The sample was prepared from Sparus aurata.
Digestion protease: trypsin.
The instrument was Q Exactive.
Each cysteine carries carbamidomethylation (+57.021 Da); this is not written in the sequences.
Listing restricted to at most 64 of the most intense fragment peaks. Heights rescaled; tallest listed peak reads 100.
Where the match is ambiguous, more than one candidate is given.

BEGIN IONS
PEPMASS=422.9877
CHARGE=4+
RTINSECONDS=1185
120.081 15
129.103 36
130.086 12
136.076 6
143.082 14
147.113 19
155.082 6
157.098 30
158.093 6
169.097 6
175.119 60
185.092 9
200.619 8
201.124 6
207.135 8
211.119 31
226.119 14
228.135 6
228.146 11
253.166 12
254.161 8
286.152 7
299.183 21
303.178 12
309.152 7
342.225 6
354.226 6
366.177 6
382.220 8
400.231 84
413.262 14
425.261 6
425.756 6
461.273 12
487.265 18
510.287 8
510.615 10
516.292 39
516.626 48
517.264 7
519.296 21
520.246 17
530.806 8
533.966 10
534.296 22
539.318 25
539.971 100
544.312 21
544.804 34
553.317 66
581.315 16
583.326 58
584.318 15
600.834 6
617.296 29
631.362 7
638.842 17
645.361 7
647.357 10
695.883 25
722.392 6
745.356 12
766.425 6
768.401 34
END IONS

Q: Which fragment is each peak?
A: b2 (143.082), int(PS-CO) (157.098), y1-NH3 (158.093), y1 (175.119), int(PS) (185.092), y3^2+ (200.619), int(PQ) (226.119), int(AR) (228.146), int(RP) (254.161), y2-NH3 (286.152), b3 (299.183), y2 (303.178), y3-H2O (382.220), y3 (400.231), b9^2+ (461.273), y4 (487.265), y9-H2O^2+ (510.287), y14^3+ (516.292), y14^3+ iso1 (516.626), y9^2+ (519.296), y15^3+ (539.971), b11-H2O^2+ (544.312), b11-NH3^2+ (544.804), b11^2+ (553.317), b6 (581.315), y11^2+ (583.326), y5 (584.318), y12-NH3^2+ (638.842), b13^2+ (645.361), y12^2+ (647.357), y13^2+ (695.883), y7 (768.401)

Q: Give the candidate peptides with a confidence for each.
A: AARPQGALRPSPSPQR - 0.99

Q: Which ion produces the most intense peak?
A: That peak, m/z 539.971, is y15^3+: the last 15 residues (ARPQGALRPSPSPQR), charge 3+.

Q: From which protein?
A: non-specific serine/threonine protein kinase (zmp:0000000881, A0A671Y3S1), residues 396 to 411.

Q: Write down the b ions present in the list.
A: b2, b3, b6, b9, b11 and b13.

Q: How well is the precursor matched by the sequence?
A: The calculated m/z is 422.9880, so the error is -0.8 ppm.